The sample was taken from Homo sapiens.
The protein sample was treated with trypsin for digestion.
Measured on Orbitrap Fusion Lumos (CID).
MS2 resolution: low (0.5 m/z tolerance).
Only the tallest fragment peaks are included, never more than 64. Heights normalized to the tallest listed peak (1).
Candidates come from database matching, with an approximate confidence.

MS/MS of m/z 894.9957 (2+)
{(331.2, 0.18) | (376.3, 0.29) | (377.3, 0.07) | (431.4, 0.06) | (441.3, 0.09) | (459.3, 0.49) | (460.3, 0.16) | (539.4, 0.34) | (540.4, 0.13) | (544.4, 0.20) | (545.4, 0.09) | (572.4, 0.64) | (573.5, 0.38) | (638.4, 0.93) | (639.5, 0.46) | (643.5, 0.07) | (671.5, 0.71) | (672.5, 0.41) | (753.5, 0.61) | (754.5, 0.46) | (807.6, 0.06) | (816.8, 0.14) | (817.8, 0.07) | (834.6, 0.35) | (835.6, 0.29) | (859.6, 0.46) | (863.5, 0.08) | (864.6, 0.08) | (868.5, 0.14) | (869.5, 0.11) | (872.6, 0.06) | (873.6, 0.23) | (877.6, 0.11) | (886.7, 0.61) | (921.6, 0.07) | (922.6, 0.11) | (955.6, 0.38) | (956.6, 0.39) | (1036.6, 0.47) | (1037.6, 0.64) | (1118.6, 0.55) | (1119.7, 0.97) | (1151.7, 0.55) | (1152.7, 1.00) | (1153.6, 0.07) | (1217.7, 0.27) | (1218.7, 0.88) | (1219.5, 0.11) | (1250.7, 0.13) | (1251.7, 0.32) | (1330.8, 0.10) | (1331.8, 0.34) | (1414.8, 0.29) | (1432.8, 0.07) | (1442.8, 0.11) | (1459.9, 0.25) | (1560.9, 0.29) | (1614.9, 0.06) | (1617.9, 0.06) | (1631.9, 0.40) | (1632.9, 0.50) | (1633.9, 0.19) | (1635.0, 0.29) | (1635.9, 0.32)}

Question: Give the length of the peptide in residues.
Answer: Residues: 11.

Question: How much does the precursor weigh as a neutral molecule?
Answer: 1787.977 Da, where the mass equals 2 times (m/z − 1.00728).

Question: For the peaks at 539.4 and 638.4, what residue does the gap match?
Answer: The interval measures 99.0 and matches valine (V), residue mass 99.1.

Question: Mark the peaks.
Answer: 376.3 (y1 +K[+229.1629]), 539.4 (y2 +Y), 638.4 (y3 +V), 753.5 (y4 +D), 868.5 (y5 +D), 955.6 (y6 +S), 1118.6 (y7 +Y), 1217.7 (y8 +V), 1330.8 (y9 +I), 331.2 (b1 +[+229.1629]-T), 459.3 (b2 +Q), 572.4 (b3 +I), 671.5 (b4 +V), 834.6 (b5 +Y), 921.6 (b6 +S), 1036.6 (b7 +D), 1151.7 (b8 +D), 1250.7 (b9 +V), 441.3 (b2-H2O), 431.4 (a2), 544.4 (a3), 643.5 (a4), 377.3 (y1 isotope), 460.3 (b2 isotope), 540.4 (y2 isotope), 639.5 (y3 isotope)

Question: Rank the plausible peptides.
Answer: [+229.1629]-TQIVYSDDVYK[+229.1629]
Confidence in the match: 0.99

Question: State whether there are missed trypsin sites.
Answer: It has none.

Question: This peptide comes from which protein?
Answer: Negative elongation factor E (NELFE, P18615), residues 363 to 373.

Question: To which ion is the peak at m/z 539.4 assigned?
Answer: Assignment for m/z 539.4: y2, i.e. the last 2 residues (YK), charge 1+.